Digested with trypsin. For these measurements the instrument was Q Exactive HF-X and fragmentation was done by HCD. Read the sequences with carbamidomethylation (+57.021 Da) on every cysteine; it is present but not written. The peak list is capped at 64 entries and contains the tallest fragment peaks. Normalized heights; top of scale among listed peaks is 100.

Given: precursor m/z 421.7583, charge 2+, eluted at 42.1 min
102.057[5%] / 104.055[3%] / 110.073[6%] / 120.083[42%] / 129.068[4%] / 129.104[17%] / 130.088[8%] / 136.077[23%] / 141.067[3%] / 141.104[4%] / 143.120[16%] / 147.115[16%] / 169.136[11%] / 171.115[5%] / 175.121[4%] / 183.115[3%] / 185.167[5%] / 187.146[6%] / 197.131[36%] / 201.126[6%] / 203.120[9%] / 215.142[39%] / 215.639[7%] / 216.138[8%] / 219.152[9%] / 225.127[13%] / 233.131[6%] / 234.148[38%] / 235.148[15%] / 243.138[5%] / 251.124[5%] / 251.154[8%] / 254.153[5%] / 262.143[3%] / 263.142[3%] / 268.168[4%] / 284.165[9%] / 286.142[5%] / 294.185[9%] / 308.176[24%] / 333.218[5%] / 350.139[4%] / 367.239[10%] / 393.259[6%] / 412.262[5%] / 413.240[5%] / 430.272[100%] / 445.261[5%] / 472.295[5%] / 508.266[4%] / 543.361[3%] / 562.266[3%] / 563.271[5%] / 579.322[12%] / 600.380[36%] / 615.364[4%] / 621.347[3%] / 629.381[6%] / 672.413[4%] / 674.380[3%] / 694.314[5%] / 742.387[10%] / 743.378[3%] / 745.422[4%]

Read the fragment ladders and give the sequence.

The neutral mass is 841.502 Da for the 2+ precursor at m/z 421.7583.

y series, read from the C-terminus, starting from water plus a proton (19.018):
y1 147.115: +128.097 = K
y2 234.148: +87.033 = S
y3 333.218: +99.070 = V
y4 430.272: +97.054 = P
y5 543.361: +113.089 = L/I
y6 600.380: +57.019 = G
Step from the final y ion to the whole peptide (MH+): 242.13 = a gap that may be E + L/I, or K + N (this step gives no order)

Putting the steps together: (242.13 Da)GLPVSK. This is not a full sequence. L is written for L/I.

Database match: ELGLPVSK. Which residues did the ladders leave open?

242.13 = EL (calculated 242.127)
Calculated mass 841.491 Da; observed 841.502 Da.

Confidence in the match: very high
Peaks accounted for: 147.115 y1 | 234.148 y2 | 333.218 y3 | 430.272 y4 | 215.639 y4^2+ | 543.361 y5 | 600.380 y6 | 243.138 b2 | 129.104 y1-H2O | 130.088 y1-NH3 | 216.138 y2-H2O | 412.262 y4-H2O | 225.127 b2-H2O | 102.057 a1 | 215.142 a2 | 143.120 internal-LG-CO | 169.136 internal-PV-CO | 171.115 internal-LG | 197.131 internal-PV | 268.168 internal-GLP | 284.165 internal-PVS | 367.239 internal-GLPV